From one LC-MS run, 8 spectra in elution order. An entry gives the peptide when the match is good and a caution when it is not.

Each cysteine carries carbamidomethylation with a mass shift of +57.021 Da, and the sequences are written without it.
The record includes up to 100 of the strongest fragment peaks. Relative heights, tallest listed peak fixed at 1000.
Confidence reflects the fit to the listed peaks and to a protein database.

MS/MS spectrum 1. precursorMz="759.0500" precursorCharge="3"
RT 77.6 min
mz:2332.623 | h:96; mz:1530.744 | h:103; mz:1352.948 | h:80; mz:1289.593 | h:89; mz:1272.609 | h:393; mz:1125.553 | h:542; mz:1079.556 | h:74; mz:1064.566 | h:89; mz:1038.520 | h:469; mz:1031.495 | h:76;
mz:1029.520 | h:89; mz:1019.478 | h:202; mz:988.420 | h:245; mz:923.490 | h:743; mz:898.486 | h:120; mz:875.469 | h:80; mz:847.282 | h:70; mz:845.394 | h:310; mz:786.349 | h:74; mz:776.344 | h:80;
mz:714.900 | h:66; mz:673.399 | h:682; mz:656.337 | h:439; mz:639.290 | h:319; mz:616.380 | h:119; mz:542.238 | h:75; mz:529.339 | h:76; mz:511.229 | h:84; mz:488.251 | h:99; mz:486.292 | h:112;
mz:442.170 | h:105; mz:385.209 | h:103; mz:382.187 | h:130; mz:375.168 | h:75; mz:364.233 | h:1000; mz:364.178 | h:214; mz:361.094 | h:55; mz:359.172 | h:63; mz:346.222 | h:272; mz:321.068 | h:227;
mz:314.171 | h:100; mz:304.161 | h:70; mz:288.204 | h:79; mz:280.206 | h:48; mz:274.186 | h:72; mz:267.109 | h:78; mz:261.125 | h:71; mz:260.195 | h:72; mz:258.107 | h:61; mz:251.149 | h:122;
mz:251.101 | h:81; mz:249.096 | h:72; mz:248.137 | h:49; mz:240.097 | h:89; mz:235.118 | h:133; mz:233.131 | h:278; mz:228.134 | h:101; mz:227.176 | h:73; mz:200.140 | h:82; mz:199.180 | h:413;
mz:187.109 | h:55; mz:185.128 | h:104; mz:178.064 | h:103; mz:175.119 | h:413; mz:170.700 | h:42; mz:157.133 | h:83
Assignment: LLHPFHEQFSDYSGSQILR as its M+1 isotope
Chance of being right: 90%
Share of listed intensity explained: 58% | From protein: Midasin (MDN1, Q9NU22) | Residues: 5434-5452
Peak assignments: 175.12 [y1], 288.20 [y2], 529.34 [y4], 616.38 [y5], 673.40 [y6], 923.49 [y8], 1038.52 [y9], 1125.55 [y10], 1272.61 [y11], 227.18 [b2], 364.23 [b3], 346.22 [b3-18], 199.18 [a2], 235.12 [internal HP], 240.10 [internal EQ-18], 249.10 [internal HE-18], 251.10 [internal YS], 251.15 [internal LH], 258.11 [internal EQ], 267.11 [internal HE], 382.19 [internal HPF], 511.23 [internal PFHE], 542.24 [internal FHEQ], 639.29 [internal PFHEQ]

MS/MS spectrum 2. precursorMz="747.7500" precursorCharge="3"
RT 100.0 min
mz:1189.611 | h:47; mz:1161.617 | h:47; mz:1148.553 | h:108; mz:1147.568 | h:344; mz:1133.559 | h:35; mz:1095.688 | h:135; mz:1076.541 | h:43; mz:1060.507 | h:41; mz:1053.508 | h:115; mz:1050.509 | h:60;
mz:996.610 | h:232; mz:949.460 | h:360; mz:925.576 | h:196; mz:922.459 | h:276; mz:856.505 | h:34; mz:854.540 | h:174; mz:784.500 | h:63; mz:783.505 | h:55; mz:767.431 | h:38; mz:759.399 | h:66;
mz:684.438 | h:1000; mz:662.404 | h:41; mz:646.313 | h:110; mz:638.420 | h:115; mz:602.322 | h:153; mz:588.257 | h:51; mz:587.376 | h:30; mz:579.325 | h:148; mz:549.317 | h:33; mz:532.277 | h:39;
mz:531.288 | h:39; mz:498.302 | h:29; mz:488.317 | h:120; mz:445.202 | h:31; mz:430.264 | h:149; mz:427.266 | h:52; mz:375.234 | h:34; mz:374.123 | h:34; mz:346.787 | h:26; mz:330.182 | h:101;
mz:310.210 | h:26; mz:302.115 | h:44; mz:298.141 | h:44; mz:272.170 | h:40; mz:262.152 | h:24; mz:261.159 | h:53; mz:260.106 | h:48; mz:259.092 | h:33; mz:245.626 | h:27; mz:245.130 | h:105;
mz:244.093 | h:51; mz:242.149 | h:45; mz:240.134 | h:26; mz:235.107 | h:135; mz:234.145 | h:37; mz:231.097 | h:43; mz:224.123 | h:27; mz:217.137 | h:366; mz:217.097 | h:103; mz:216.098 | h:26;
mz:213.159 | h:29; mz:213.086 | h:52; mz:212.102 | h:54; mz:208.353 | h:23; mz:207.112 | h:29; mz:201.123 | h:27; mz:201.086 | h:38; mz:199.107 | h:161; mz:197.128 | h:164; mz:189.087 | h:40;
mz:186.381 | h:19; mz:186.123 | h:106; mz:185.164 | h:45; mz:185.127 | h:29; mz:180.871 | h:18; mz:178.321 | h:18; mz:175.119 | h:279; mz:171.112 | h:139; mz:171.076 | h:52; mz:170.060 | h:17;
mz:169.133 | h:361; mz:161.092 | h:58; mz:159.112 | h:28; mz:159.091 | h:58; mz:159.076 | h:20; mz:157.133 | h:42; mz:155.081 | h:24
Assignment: IMQTDEEIGKVAAAVPVIISR as its M+1 isotope
Chance of being right: 90%
Share of listed intensity explained: 35% | From protein: Dr1-associated corepressor (DRAP1, Q14919) | Residues: 20-40
Peak assignments: 175.12 [y1], 262.15 [y2], 375.23 [y3], 488.32 [y4], 684.44 [y6], 783.51 [y7], 854.54 [y8], 925.58 [y9], 996.61 [y10], 1095.69 [y11], 245.13 [b2], 217.14 [a2], 242.15 [internal VAA], 310.21 [internal PVI]

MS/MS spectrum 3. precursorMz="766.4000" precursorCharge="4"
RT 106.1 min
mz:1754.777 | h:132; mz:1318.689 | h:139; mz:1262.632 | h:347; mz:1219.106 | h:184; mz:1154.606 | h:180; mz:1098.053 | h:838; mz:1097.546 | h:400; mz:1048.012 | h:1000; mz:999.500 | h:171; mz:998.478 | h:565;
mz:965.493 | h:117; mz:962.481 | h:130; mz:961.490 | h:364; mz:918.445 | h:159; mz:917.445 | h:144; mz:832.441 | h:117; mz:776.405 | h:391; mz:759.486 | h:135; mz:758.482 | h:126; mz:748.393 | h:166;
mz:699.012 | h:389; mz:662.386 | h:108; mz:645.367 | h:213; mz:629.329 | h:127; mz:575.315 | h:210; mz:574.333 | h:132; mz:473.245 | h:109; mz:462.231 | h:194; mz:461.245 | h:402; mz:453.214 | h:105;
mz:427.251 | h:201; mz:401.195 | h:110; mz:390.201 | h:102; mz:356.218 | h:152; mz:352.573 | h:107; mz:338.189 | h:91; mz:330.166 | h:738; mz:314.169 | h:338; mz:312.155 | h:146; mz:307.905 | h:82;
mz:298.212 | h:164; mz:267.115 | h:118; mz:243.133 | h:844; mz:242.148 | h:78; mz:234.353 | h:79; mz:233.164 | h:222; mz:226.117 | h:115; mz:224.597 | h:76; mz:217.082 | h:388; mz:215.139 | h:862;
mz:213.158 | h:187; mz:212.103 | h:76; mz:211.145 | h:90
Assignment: IALELSELVVYCRPVPFDEEKIGTER
Chance of being right: 90%
Error: -2.8 ppm | Share of listed intensity explained: 45% | From protein: 1-phosphatidylinositol 4,5-bisphosphate phosphodiesterase gamma-1 (PLCG1, P19174) | Residues: 949-974
Peak assignments: 462.23 [y4], 575.32 [y5], 832.44 [y7], 961.49 [y8], 998.48 [y16^2], 1048.01 [y17^2], 699.01 [y17^3], 1097.55 [y18^2], 1318.69 [y22^2], 298.21 [b3], 427.25 [b4], 312.16 [internal ELS-18], 314.17 [internal ALE], 330.17 [internal ELS], 356.22 [internal LEL], 1098.05 [y18^2+i]

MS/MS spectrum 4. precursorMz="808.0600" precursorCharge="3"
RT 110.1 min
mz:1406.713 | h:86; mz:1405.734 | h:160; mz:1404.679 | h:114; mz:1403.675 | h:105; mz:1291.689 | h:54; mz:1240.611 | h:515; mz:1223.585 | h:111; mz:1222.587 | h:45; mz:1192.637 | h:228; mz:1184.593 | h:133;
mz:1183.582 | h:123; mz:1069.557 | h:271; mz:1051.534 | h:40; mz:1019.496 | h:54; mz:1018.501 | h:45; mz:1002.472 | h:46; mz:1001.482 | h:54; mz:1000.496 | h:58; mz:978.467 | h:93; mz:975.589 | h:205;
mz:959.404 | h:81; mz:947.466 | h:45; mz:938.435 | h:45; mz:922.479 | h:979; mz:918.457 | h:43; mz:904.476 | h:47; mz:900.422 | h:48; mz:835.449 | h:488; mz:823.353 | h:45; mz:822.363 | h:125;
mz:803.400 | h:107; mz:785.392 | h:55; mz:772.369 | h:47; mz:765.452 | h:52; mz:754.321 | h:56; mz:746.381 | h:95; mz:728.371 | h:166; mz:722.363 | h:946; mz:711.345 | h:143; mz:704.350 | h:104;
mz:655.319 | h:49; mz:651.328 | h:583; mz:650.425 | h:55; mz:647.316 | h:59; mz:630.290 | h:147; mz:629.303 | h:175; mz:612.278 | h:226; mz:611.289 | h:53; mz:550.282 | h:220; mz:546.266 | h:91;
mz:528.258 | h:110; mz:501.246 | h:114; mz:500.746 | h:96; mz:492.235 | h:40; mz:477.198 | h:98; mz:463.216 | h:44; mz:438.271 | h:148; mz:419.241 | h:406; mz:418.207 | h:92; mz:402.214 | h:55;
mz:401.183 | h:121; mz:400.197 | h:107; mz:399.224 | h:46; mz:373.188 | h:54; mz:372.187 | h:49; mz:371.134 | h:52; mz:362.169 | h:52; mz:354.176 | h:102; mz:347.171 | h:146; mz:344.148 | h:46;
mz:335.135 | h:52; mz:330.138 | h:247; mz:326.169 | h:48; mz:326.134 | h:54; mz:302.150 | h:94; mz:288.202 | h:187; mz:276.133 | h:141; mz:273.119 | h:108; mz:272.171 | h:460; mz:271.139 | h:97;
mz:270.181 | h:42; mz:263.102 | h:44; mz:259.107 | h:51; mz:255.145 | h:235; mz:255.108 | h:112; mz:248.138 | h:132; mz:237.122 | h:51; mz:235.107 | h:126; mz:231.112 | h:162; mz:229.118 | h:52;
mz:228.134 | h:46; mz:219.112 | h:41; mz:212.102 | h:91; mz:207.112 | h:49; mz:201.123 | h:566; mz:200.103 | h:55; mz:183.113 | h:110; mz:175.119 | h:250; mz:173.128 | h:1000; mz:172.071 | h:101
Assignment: QFAAQTVGNTYGNFSLATMFPR as its M+1 isotope
Chance of being right: 90%
Share of listed intensity explained: 72% | From protein: UBX domain-containing protein 4 (UBXN4, Q92575) | Residues: 347-368
Peak assignments: 175.12 [y1], 272.17 [y2], 419.24 [y3], 550.28 [y4], 651.33 [y5], 326.17 [y5^2], 722.36 [y6], 835.45 [y7], 922.48 [y8], 1069.56 [y9], 1183.58 [y10], 1240.61 [y11], 1403.68 [y12], 276.13 [b2], 347.17 [b3], 418.21 [b4], 546.27 [b5], 647.32 [b6], 746.38 [b7], 803.40 [b8], 1018.50 [b10], 255.15 [y2-17], 402.21 [y3-17], 704.35 [y6-18], 904.48 [y8-18], 1051.53 [y9-18], 1223.59 [y11-17], 259.11 [b2-17], 400.20 [b4-18], 401.18 [b4-17], 528.26 [b5-18], 629.30 [b6-18], 630.29 [b6-17], 728.37 [b7-18], 785.39 [b8-18], 900.42 [b9-17], 248.14 [a2], 172.07 [internal GN], 173.13 [internal TV-28], 183.11 [internal TV-18], 200.10 [internal AQ], 201.12 [internal TV], 207.11 [internal FS-28], 219.11 [internal FA], 235.11 [internal FS], 255.11 [internal GNT-18], 271.14 [internal AAQ], 273.12 [internal GNT], 335.14 [internal YGN], 372.19 [internal AAQT], 1019.50 [b10+i], 1184.59 [y10+i], 1404.68 [y12+i]

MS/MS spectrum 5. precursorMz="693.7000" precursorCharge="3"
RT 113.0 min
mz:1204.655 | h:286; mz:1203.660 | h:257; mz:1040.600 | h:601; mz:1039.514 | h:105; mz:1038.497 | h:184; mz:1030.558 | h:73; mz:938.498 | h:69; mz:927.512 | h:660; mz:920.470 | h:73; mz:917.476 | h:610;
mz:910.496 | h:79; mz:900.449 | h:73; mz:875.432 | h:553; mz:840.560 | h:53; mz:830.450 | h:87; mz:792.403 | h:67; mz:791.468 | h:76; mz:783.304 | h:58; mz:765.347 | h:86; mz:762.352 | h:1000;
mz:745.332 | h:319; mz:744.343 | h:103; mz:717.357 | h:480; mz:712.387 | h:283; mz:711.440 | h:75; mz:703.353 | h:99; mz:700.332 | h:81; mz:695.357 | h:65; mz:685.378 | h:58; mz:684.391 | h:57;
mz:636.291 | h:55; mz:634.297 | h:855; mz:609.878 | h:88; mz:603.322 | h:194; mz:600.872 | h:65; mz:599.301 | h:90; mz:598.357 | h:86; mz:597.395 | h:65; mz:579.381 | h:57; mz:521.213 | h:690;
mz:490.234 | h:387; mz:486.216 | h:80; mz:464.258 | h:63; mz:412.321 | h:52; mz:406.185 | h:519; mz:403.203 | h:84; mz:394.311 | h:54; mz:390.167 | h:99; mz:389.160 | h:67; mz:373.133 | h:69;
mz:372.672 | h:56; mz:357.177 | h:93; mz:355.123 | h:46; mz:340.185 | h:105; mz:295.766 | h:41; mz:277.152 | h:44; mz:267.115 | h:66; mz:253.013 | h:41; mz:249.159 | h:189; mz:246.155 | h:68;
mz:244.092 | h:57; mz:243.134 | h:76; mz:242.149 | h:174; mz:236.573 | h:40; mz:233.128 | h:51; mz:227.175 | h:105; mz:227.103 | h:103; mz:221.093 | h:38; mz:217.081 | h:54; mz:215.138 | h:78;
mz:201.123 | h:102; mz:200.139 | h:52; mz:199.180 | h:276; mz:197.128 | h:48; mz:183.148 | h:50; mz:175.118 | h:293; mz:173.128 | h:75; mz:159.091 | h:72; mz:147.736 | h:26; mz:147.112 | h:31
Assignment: KLLDQLTDIYLQLDCAR as its M+1 isotope
Chance of being right: 90%
Share of listed intensity explained: 58% | From protein: Ubiquitin conjugation factor E4 B (UBE4B, O95155) | Residues: 1150-1166
Peak assignments: 175.12 [y1], 246.16 [y2], 406.19 [y3], 521.21 [y4], 634.30 [y5], 762.35 [y6], 875.43 [y7], 1038.50 [y8], 598.36 [b5], 711.44 [b6], 927.51 [b8], 464.26 [b8^2], 1040.60 [b9], 1203.66 [b10], 389.16 [y3-17], 744.34 [y6-18], 745.33 [y6-17], 372.67 [y6-18^2], 910.50 [b8-17], 197.13 [internal LT-18], 215.14 [internal LT], 217.08 [internal TD], 242.15 [internal QL], 244.09 [internal DQ], 249.16 [internal IY-28], 277.15 [internal IY], 357.18 [internal LDQ], 1204.66 [b10+i]
Probable co-eluting peptide: IIEENIPELLSLNLSNNR (3+), giving 227.18 [b2], 403.20 [y3], 490.23 [y4], 599.30 [b5], 603.32 [y5], 712.39 [b6], 717.36 [y6], 830.45 [y7], 917.48 [y8], 1030.56 [y9]

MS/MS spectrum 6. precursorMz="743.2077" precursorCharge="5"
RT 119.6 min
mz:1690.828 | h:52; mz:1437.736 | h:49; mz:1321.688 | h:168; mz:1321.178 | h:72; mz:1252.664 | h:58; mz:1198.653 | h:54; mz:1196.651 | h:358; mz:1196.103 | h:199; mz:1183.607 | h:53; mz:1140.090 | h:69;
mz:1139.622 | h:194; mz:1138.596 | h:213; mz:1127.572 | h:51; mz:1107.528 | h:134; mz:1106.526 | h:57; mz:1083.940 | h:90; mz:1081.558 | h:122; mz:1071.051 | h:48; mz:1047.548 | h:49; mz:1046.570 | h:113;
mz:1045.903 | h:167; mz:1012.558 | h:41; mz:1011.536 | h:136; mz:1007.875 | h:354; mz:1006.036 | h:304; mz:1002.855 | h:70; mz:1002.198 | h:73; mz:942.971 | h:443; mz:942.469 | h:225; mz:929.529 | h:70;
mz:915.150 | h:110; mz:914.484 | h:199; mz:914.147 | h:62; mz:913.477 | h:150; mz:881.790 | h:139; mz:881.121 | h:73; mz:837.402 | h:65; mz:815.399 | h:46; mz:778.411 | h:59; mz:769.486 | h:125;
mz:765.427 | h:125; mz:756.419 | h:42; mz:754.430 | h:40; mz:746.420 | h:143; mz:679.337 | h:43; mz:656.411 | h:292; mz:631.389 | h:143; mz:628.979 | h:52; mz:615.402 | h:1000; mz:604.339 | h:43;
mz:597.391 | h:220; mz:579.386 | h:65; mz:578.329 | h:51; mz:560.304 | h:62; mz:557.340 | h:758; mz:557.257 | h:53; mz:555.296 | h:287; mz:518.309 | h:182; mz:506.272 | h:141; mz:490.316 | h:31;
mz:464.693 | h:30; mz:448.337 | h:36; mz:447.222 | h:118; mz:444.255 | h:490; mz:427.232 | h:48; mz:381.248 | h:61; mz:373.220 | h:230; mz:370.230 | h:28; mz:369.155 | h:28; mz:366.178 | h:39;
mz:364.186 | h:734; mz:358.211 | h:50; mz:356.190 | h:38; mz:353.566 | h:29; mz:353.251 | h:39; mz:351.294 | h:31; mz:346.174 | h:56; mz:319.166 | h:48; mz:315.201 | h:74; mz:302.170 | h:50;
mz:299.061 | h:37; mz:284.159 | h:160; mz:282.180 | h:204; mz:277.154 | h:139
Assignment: TLSYLLPAIVHIN[+0.9840]HQPFLERGDGPICLVLAPTR
Chance of being right: 80%
Runners-up: TLSYLLPAIVHINHQ[+0.9840]PFLERGDGPICLVLAPTR [5%]
From protein: Probable ATP-dependent RNA helicase DDX5 (DDX5, P17844) | Residues: 145-177
Peak assignments, assuming the first: 373.22 [y3], 444.26 [y4], 557.34 [y5], 656.41 [y6], 769.49 [y7], 929.53 [y8], 1006.04 [y18^2], 1138.60 [y20^2], 1196.10 [y21^2], 1252.66 [y22^2], 1321.18 [y23^2], 881.12 [y23^3], 914.15 [y24^3], 1007.88 [y27^3], 302.17 [b3], 578.33 [b5], 356.19 [y3-17], 427.23 [y4-17], 284.16 [b3-18], 447.22 [b4-18], 560.30 [b5-18], 282.18 [internal LPA], 346.17 [internal LSY-18], 358.21 [internal PFL], 364.19 [internal LSY], 366.18 [internal HIN[+0.9840]], 381.25 [internal PAIV], 518.31 [internal PAIVH], 631.39 [internal PAIVHI], 914.48 [y24^3+i], 1321.69 [y23^2+i]

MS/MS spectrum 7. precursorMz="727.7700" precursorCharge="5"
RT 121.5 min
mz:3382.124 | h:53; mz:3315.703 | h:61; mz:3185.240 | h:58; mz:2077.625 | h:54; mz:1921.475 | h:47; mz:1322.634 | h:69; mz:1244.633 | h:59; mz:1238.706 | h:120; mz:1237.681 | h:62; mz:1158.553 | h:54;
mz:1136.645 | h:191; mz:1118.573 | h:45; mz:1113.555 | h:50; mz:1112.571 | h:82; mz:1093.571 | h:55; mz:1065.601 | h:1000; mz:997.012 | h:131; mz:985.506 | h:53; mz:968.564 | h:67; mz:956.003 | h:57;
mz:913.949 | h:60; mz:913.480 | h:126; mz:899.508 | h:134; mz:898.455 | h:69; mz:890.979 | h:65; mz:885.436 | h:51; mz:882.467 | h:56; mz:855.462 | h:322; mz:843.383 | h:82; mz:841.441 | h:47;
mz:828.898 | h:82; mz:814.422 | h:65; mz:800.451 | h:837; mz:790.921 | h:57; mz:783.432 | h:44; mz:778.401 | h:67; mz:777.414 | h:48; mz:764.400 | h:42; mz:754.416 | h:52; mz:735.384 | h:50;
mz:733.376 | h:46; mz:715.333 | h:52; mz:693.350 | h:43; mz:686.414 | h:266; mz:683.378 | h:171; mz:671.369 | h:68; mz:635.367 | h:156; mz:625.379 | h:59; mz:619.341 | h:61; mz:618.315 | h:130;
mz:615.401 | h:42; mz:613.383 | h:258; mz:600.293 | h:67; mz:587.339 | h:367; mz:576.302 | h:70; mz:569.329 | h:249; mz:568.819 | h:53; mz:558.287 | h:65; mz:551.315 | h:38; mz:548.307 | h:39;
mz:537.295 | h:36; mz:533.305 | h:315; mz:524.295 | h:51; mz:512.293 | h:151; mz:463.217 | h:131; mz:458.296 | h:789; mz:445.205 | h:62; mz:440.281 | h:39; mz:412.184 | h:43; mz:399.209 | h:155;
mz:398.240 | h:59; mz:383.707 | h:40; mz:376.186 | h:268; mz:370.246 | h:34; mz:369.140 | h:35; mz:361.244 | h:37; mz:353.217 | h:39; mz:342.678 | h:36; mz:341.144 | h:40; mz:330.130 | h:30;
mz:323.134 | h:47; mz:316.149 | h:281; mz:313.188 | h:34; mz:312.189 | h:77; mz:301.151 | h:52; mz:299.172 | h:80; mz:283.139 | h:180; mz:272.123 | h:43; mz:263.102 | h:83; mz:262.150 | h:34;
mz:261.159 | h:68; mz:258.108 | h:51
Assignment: VAAGVLCELAQDKEAAEAIEAEGATAPLTELLHSR as its M+1 isotope
Chance of being right: 80%
Runners-up: VAAGVLCELAQ[+0.9840]DKEAAEAIEAEGATAPLTELLHSR [10%]
From protein: Catenin beta-1 (CTNNB1, P35222) | Residues: 613-647
Peak assignments, assuming the first: 262.15 [y2], 399.21 [y3], 512.29 [y4], 625.38 [y5], 313.19 [y5^2], 754.42 [y6], 855.46 [y7], 968.56 [y8], 1065.60 [y9], 533.31 [y9^2], 1136.65 [y10], 568.82 [y10^2], 1237.68 [y11], 619.34 [y11^2], 683.38 [y13^2], 783.43 [y15^2], 841.44 [y24^3], 299.17 [b4], 398.24 [b5], 913.48 [b9], 1112.57 [b11], 778.40 [b15^2], 913.95 [b18^2], 524.30 [y9-18^2], 370.25 [a5], 258.11 [internal AEG], 272.12 [internal EAA], 301.15 [internal GATA], 312.19 [internal PLT], 330.13 [internal EAE]

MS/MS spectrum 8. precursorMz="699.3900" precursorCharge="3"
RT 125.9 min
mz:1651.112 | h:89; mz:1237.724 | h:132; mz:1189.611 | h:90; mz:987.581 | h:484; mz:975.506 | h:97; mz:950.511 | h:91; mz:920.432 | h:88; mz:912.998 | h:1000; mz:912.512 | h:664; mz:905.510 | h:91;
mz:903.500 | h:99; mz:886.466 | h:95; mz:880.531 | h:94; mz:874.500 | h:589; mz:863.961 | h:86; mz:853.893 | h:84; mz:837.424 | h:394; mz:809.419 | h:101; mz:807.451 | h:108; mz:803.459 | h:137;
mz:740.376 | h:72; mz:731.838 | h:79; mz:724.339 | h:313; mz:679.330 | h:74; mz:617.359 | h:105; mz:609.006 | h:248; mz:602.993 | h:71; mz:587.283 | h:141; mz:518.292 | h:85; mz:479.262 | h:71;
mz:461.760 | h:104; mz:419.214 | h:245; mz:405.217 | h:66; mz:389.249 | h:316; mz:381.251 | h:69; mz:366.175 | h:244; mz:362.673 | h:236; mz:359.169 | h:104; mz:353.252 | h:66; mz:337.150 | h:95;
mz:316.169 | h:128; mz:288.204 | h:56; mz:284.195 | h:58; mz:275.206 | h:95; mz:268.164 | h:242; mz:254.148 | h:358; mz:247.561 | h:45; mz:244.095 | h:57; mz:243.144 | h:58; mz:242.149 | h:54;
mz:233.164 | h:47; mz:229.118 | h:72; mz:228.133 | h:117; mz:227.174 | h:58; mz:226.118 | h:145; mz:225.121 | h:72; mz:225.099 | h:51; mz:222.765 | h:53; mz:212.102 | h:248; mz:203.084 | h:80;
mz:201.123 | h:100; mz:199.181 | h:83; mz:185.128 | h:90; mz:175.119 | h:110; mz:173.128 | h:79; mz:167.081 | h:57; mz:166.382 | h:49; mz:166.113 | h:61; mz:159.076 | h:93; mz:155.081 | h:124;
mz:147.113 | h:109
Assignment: ASLPNFLDHIIASVVENKK as its M+1 isotope
Chance of being right: 90%
Share of listed intensity explained: 40% | From protein: Lysine-specific demethylase 3B (KDM3B, Q7LBC6) | Residues: 1330-1348
Peak assignments: 147.11 [y1], 275.21 [y2], 389.25 [y3], 518.29 [y4], 617.36 [y5], 803.46 [y7], 874.50 [y8], 987.58 [y9], 1237.72 [y11], 912.51 [y16^2], 159.08 [b2], 903.50 [y16-18^2], 254.15 [b3-18], 359.17 [internal PNF], 366.18 [internal LDH], 479.26 [internal LDHI], 587.28 [internal PNFLD], 724.34 [internal PNFLDH]

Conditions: The sample originates from Homo sapiens. HEK cells SILAC-labelled and pulsed with azidohomoalanine; newly synthesized proteins enriched by click chemistry (BONCAT) or whole lysate used; tryptic peptides fractionated by HILIC; LC-MS/MS on Q Exactive. Conditions of this sample: material: cultured cells; fraction: HILIC fraction 10. The protease used was trypsin. Fragmentation mode: HCD.